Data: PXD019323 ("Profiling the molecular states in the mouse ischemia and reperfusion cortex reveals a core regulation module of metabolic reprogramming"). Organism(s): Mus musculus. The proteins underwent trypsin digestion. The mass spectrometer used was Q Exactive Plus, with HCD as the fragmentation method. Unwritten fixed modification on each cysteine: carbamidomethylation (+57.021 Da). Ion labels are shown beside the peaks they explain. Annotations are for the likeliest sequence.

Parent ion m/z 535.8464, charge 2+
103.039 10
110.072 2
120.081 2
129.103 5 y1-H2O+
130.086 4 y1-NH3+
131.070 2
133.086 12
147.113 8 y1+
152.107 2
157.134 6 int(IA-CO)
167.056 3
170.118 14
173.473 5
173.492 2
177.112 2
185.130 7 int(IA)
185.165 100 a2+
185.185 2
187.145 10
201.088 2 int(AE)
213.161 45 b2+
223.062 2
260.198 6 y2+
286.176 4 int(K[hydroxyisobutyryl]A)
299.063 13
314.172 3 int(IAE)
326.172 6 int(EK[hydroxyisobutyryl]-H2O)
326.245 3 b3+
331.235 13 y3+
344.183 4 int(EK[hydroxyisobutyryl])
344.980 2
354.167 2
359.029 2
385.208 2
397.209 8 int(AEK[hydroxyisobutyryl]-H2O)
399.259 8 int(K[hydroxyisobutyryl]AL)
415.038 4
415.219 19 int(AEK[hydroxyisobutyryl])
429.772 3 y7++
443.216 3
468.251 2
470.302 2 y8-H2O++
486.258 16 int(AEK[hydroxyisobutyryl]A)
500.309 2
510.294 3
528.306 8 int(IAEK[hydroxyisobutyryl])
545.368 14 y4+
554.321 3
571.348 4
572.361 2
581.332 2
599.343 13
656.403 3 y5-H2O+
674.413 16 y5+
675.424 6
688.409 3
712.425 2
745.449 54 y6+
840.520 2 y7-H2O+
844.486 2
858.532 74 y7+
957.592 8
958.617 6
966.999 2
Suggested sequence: LVIAEK[hydroxyisobutyryl]ALK
Confidence in the match: strong
Modifications: hydroxyisobutyrylation on K6 | Chemical formula: C50H91N11O14 | Calculated monoisotopic mass: 1069.6747 Da | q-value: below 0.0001 | Protein match: Ganglioside-induced differentiation-associated protein 1 (Gdap1, O88741) | Protein's organism: Mus musculus | Order not shown by the fragments: L1-V2